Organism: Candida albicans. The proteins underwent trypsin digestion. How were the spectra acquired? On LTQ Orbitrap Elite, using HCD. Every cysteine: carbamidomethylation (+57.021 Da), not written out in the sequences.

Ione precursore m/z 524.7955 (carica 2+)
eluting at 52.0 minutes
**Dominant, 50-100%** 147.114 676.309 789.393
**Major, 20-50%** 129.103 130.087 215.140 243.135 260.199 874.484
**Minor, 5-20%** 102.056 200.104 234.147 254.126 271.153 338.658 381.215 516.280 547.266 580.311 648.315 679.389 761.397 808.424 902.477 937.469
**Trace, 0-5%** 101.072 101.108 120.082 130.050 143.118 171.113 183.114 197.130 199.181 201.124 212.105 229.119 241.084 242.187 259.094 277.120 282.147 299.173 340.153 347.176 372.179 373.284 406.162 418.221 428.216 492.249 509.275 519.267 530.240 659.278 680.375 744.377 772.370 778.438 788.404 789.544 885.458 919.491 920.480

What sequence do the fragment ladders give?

The precursor ion (m/z 524.7955, charge 2+) has a neutral mass of 1047.576 Da.

From a start of water plus a proton (19.018), the y ions read from the C-terminal end:
y1 147.114: +128.096 = K
y2 260.199: +113.085 = L/I
y3 373.284: +113.085 = L/I
y(n) 778.438: +405.154 = an unread stretch
Subtracting the last y ion from MH+: 270.15 = maybe N + R; order not shown

Here is the b series, read from the N-terminus and starting from a proton (1.007):
b2 271.153: +270.146 = maybe N + R; order not shown
b3 418.221: +147.068 = F
b4 547.266: +129.045 = E
b5 676.309: +129.043 = E
b6 789.393: +113.084 = L/I
b7 902.477: +113.084 = L/I
MH+ less water exceeds the last b ion by 128.10, corresponding to K

What the steps support is [270.146 Da]FEELLK; they leave the rest open. I and L are not distinguished.

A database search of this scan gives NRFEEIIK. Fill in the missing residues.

270.146 Da is NR, whose residues add up to 270.144.
The whole peptide comes to 1047.571 Da, against 1047.576 measured.

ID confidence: very strong
Labelled peaks: 147.114 [y1], 260.199 [y2], 373.284 [y3], 778.438 [y6], 271.153 [b2], 418.221 [b3], 547.266 [b4], 676.309 [b5], 338.658 [b5(2+)], 789.393 [b6], 902.477 [b7], 129.103 [y1-H2O], 130.087 [y1-NH3], 242.187 [y2-H2O], 254.126 [b2-NH3], 530.240 [b4-NH3], 659.278 [b5-NH3], 772.370 [b6-NH3], 885.458 [b7-NH3], 519.267 [a4], 648.315 [a5], 761.397 [a6], 874.484 [a7], 516.280 [precursor-NH3(2+)], 215.140 [internal EI-CO], 241.084 [internal EE-H2O], 243.135 [internal EI], 259.094 [internal EE], 277.120 [internal FE], 372.179 [internal EEI], 406.162 [internal FEE], 101.108 [K immonium], 102.056 [E immonium], 120.082 [F immonium]